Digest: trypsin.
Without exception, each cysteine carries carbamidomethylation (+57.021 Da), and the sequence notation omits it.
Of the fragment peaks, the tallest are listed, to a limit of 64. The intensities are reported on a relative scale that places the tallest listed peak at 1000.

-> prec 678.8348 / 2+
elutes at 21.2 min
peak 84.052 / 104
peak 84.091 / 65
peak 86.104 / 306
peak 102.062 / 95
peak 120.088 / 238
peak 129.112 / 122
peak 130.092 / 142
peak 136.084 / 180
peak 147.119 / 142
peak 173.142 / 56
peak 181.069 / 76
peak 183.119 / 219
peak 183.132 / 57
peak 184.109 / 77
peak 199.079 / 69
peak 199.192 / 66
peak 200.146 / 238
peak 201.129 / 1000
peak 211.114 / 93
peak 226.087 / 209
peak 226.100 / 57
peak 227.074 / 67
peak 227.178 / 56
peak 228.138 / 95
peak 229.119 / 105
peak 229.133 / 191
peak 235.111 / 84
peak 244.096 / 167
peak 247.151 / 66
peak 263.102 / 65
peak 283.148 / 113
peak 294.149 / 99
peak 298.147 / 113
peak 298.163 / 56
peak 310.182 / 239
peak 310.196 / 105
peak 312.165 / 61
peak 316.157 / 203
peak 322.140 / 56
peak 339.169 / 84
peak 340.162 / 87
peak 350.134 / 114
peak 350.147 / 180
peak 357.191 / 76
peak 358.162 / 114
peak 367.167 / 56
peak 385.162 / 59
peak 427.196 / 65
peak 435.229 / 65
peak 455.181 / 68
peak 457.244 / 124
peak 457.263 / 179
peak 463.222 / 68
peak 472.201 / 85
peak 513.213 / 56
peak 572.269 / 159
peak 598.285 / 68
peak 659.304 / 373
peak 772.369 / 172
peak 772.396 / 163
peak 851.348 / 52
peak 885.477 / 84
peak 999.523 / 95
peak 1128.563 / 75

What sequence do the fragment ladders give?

The precursor ion (m/z 678.8348, charge 2+) has a neutral mass of 1355.655 Da.

Start at 19.018 (water plus a proton) and follow the y series from the C-terminus:
y2 310.182: +291.164 = perhaps K + Y (order unknown)
y3 457.244: +147.062 = F
y4 572.269: +115.025 = D
y5 659.304: +87.035 = S
y6 772.396: +113.092 = L/I
y7 885.477: +113.081 = L/I
y8 999.523: +114.046 = N
y9 1128.563: +129.040 = E
Remaining mass between the last y ion and MH+: 228.10 = perhaps D + L/I, or E + V, or M + P, or N + N (order unknown)

b series, reading in from the N-terminus, initial value a proton (1.007):
b2 229.119: +228.112 = perhaps D + L/I, or E + V, or M + P (order unknown)
b3 358.162: +129.043 = E
b4 472.201: +114.039 = N

What the steps support is <228.112>ENLLSDF<291.164>; they leave the rest open. Mass does not tell L from I, so L stands for either.

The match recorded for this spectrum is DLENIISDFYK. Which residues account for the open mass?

The gap of 228.112 is DL, calculated 228.111.
The gap of 291.164 is YK, calculated 291.158.
Calculated mass 1355.661 Da; observed 1355.655 Da.

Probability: 0.99
Peaks accounted for: [(310.182, "y2"), (457.244, "y3"), (572.269, "y4"), (659.304, "y5"), (772.396, "y6"), (885.477, "y7"), (999.523, "y8"), (1128.563, "y9"), (229.119, "b2"), (358.162, "b3"), (472.201, "b4"), (211.114, "b2-H2O"), (455.181, "b4-NH3"), (201.129, "a2"), (350.134, "internal-SDF"), (463.222, "internal-ISDF")]